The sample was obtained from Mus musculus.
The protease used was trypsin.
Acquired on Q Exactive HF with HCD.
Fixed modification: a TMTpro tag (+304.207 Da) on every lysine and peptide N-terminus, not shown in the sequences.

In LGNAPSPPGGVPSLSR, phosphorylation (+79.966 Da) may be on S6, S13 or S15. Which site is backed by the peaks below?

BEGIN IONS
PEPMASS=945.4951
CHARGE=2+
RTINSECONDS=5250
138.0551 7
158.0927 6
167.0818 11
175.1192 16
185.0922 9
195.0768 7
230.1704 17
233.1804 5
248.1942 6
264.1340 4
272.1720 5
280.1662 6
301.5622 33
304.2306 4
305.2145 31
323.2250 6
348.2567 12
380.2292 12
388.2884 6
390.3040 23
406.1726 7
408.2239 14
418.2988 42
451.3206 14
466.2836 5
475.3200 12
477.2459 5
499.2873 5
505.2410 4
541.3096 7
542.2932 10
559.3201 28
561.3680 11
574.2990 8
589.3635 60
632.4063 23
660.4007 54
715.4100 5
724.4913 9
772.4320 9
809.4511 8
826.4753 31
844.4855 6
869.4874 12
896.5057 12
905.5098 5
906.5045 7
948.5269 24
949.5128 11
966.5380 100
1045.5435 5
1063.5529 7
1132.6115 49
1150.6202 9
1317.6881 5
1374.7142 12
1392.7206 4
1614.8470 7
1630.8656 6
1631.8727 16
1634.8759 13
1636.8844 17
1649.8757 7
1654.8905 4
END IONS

y5 at 559.3201, y9 at 869.4874 and y10 at 966.5380 will fit S6 but will not fit S13. Agreement with y5 at 559.3201, y9 at 869.4874 and y10 at 966.5380 is found for S6 but not for S15. The site is S6, and the peptide is written LGNAPS[Phospho]PPGGVPSLSR.

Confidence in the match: very strong, 99%
Annotation: 966.5380 -> y10 | 589.3635 -> b3 | 660.4007 -> b4 | 1132.6115 -> y12-H3PO4 | 418.2988 -> b1 | 305.2145 -> cleaved tag | 826.4753 -> b6-H3PO4 | 559.3201 -> y5 | 948.5269 -> y10-H2O | 632.4063 -> a4 | 390.3040 -> a1 | 175.1192 -> y1 | 408.2239 -> PPGGV internal | 869.4874 -> y9 | 1374.7142 -> y15-H3PO4 | 475.3200 -> b2 | 896.5057 -> precursor-H3PO4 2+ | 167.0818 -> PS-H2O internal | 561.3680 -> a3 | 949.5128 -> y10-NH3 | 542.2932 -> y5-NH3 | 772.4320 -> y8 | 185.0922 -> PS internal | 541.3096 -> y5-H2O | 158.0927 -> y1-NH3 | 715.4100 -> y7 | 1317.6881 -> y14-H3PO4